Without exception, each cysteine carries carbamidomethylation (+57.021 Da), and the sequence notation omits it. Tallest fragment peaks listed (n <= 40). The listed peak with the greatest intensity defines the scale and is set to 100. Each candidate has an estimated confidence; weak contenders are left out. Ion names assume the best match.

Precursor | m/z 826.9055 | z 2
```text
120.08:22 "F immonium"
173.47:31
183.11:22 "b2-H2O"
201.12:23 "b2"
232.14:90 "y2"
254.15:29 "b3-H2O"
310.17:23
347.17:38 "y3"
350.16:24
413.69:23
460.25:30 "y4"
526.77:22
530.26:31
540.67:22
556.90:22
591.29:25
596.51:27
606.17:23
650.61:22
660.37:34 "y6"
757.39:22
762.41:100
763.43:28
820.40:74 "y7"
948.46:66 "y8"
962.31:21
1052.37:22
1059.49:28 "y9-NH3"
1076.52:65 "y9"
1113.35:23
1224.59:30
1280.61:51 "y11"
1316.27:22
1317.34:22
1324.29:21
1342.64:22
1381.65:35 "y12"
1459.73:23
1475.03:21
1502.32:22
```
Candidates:
  VTATGFQQCSLIDGR	firm, 99%
Modifications: only the fixed ones
Chemical formula: C69H113N21O24S
Monoisotopic mass: 1651.7988 Da
Cleavages seen: 10 of 14
Protein match: Delta and Notch-like epidermal growth factor-related receptor (Dner, Q8JZM4)
Residues: 242-256
Species: Mus musculus
Neutral mass: 1651.796 Da
Order not fixed by the main ion series: V1-T2, G5-F6, S10-L11, G14-R15

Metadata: Sample organism: Mus musculus. The sample: strain: CD-1 IGS. The proteins were cleaved with trypsin. Spectra were acquired on Orbitrap Fusion.